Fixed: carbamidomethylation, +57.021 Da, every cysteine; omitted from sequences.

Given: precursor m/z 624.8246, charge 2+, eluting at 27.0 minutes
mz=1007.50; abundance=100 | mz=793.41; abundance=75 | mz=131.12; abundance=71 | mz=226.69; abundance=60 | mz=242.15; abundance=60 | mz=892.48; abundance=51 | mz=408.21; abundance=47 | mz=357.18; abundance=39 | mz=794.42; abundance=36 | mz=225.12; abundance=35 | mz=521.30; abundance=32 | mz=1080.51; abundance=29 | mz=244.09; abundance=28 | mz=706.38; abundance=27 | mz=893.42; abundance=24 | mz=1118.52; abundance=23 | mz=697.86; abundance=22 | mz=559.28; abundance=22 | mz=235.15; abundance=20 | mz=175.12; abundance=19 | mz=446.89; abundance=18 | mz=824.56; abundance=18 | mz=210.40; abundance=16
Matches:
1. LQDVSGQLSSSK (0.99)
Mods: none; Molecular formula: C51H89N15O21; Intensity explained: 62%; Cleavages seen: 6 of 11; From protein: Bromodomain-containing protein 3 (BRD3, Q15059); Location: 672-683; Residues whose order the peaks leave open: L1-Q2, G6-Q7, S9-K12
Assigned peaks: y4 408.21, y5 521.30, y7 706.38, y8 793.41, y9 892.48, y10 1007.50, b2 242.15, b3 357.18, y11-NH3 1118.52, y11-H2O²⁺ 559.28, b2-NH3 225.12, QD internal 244.09

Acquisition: This one is from Homo sapiens. The peptides result from digestion with trypsin. Instrument and fragmentation method: Orbitrap Exploris 480, HCD.